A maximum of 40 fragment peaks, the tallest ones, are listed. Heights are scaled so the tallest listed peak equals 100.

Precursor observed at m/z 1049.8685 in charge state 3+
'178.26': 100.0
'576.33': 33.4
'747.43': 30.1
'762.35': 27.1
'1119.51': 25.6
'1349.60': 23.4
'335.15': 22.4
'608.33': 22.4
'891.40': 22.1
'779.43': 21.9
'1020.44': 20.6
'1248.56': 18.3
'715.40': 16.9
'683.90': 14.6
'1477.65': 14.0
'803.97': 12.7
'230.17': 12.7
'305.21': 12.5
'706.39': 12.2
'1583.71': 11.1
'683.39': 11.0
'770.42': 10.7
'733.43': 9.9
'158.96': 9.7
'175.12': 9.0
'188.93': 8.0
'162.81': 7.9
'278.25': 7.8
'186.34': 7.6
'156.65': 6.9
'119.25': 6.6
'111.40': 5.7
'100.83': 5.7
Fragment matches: 175.12 -> y1 | 305.21 -> intact tag | 335.15 -> y2 | 608.33 -> b5^2 | 706.39 -> b7-H2O^2 | 715.40 -> b7^2 | 762.35 -> y6 | 770.42 -> b8-H2O^2 | 779.43 -> b8^2 | 891.40 -> y7 | 1020.44 -> y8 | 1119.51 -> y9 | 1248.56 -> y10 | 1349.60 -> y11 | 1477.65 -> y12
Ranking: {"[TMTpro]-K[TMTpro]M[Oxidation]ESDLTQLQTEVEEAVQEC[Carbamidomethyl]R": "confident"}
Molecular formula: C118[13C]14H221N31[15N]4O48S2
Calculated mass: 3146.5721 Da
Mass error: +3.7 ppm
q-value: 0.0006
Taxon: Mus musculus
Observed mass: 3146.584 Da

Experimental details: The material is from Mus musculus. Sample details: material: heart. Protease for the digest: trypsin. The mass spectrometer used was Orbitrap Fusion Lumos, with HCD as the fragmentation method.